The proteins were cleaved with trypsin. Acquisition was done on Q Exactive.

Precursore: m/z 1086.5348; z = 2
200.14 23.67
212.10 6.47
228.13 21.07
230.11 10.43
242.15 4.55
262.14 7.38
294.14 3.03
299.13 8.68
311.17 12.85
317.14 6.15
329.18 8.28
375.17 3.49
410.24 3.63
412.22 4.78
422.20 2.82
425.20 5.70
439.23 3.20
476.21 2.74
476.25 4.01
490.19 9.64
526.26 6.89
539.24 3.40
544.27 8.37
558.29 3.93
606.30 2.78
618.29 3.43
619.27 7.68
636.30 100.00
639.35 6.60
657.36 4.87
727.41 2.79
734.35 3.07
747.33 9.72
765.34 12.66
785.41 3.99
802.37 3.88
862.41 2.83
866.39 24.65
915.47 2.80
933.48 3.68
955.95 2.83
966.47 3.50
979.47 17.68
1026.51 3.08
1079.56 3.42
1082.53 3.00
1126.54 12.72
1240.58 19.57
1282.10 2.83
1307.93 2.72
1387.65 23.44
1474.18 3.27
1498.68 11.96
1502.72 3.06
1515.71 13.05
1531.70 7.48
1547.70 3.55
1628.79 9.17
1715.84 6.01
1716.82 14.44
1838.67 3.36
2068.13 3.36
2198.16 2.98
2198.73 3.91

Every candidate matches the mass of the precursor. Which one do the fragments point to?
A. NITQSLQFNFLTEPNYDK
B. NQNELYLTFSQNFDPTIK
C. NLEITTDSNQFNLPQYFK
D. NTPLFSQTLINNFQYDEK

A fits best.

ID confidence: very strong, 99%
Peak labels: {"200.14": "a2", "212.10": "internal PN", "228.13": "b2", "230.11": "internal TQ", "242.15": "internal LQ", "262.14": "y2", "299.13": "internal TQS-H2O", "311.17": "b3-H2O", "317.14": "internal TQS", "329.18": "b3", "375.17": "internal PNY", "425.20": "y3", "439.23": "b4-H2O", "476.25": "internal SLQF", "490.19": "internal PNYD", "526.26": "b5-H2O", "539.24": "y4", "544.27": "b5", "618.29": "y5-H2O", "619.27": "y5-NH3", "636.30": "y5", "639.35": "b6-H2O", "657.36": "b6", "747.33": "y6-H2O", "765.34": "y6", "785.41": "b7", "866.39": "y7", "979.47": "y8", "1126.54": "y9", "1240.58": "y10", "1387.65": "y11", "1498.68": "y12-NH3", "1515.71": "y12", "1628.79": "y13", "1715.84": "y14"}